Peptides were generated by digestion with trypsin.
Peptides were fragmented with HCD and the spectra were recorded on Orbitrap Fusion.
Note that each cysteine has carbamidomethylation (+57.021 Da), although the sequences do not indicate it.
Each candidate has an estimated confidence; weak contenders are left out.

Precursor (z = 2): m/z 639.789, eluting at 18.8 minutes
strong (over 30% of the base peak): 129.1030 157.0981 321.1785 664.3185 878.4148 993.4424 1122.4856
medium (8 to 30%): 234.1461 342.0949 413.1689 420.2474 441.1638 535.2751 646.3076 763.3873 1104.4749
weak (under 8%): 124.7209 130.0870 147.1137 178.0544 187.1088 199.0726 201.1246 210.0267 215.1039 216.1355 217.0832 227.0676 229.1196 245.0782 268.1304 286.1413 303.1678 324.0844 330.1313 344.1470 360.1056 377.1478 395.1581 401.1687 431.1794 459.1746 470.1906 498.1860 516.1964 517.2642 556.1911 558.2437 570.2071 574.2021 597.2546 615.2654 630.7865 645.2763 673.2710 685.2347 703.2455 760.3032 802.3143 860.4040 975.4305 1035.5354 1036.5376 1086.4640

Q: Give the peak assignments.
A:
ion	m/z
y1	147.1137
y2	234.1461
y3	321.1785
y4	420.2474
y5	535.2751
y6	664.3185
y7	763.3873
y8	878.4148
y9	993.4424
y10	1122.4856
b2	157.0981
b3	286.1413
b4	401.1687
b5	516.1964
b6	615.2654
y1-NH3	130.0870
y2-H2O	216.1355
y3-H2O	303.1678
y5-H2O	517.2642
y6-H2O	646.3076
y8-H2O	860.4040
y9-H2O	975.4305
y10-H2O	1104.4749
b3-H2O	268.1304
b5-H2O	498.1860
b6-H2O	597.2546
a2	129.1030
parent-H2O²⁺	630.7865
int(VS)	187.1088
int(VE-CO)	201.1246
int(DV)	215.1039
int(ED-CO)	217.0832
int(ED-H2O)	227.0676
int(VE)	229.1196
int(ED)	245.0782
int(DDV)	330.1313
int(EDD-H2O)	342.0949
int(VED)	344.1470
int(EDD)	360.1056
int(EDVS)	431.1794
int(VEDD)	459.1746

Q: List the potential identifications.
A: GVEDDVEDVSSK
Match probability: 99%
Other contenders: n/a

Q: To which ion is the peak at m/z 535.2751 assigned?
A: m/z 535.2751 is y5: the last 5 residues (DVSSK), charge 1+.

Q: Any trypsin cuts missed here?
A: No missed cleavages.

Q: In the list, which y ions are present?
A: y1, y2, y3, y4, y5, y6, y7, y8, y9 and y10.